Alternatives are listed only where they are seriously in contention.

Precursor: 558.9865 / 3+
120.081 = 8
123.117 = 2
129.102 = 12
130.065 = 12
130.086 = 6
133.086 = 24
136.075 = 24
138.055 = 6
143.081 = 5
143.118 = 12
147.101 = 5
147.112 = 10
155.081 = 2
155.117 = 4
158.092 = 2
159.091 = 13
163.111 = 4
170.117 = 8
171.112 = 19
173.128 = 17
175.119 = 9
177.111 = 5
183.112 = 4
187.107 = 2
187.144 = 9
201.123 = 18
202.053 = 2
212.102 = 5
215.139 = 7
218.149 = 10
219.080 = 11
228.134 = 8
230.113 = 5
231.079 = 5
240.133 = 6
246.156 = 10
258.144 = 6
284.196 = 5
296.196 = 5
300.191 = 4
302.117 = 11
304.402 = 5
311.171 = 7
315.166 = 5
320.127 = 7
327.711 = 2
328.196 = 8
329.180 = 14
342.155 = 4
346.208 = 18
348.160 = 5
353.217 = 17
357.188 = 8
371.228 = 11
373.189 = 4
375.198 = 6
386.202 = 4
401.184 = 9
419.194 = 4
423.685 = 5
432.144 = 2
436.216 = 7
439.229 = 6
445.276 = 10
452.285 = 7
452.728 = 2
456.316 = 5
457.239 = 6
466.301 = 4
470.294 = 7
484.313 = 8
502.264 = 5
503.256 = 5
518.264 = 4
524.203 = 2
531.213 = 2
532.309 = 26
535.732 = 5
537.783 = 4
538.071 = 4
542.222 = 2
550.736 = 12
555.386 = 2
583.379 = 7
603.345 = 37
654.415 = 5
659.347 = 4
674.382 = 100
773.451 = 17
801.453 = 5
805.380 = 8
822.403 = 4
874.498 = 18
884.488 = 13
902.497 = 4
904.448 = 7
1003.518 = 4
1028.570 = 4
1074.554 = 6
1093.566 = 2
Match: LGLSLVAM[Oxidation]TVAASVQAK (99%)
Mods: oxidation on M8
Formula: C73H131N19O23S
Calculated mass: 1673.9386 Da
Bond coverage: 15 of 16
Precursor neutral mass: 1673.938 Da
Labelled peaks: {"129.10": "y1-18", "130.09": "y1-17", "143.08": "int(AA)", "143.12": "a2", "147.11": "y1", "171.11": "b2", "187.11": "int(SV)", "201.12": "y2-17", "212.10": "int(AAS-18)", "218.15": "y2", "219.08": "int(AM[Oxidation])", "228.13": "int(VQ)", "230.11": "int(AAS)", "258.14": "y5-17^2", "284.20": "b3", "300.19": "int(SLV)", "302.12": "int(AM[Oxidation]T-18)", "315.17": "int(SVQ)", "320.13": "int(AM[Oxidation]T)", "328.20": "y3-18", "329.18": "y3-17", "346.21": "y3", "348.16": "int(M[Oxidation]TV)", "353.22": "b4-18", "371.23": "b4", "386.20": "int(ASVQ)", "419.19": "int(VAM[Oxidation]T)", "445.28": "y4", "456.32": "a5", "466.30": "b5-18", "484.31": "b5", "502.26": "y10-18^2", "532.31": "y5", "537.78": "y11-18^2", "555.39": "a6", "583.38": "b6", "603.35": "y6", "654.42": "b7", "674.38": "y7", "773.45": "y8", "801.45": "b8", "874.50": "y9", "884.49": "b9-18", "902.50": "b9", "1003.52": "y10-18", "1028.57": "y11-64", "1074.55": "y11-18"}

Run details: Digestion: trypsin. Acquisition: HCD on Q Exactive HF.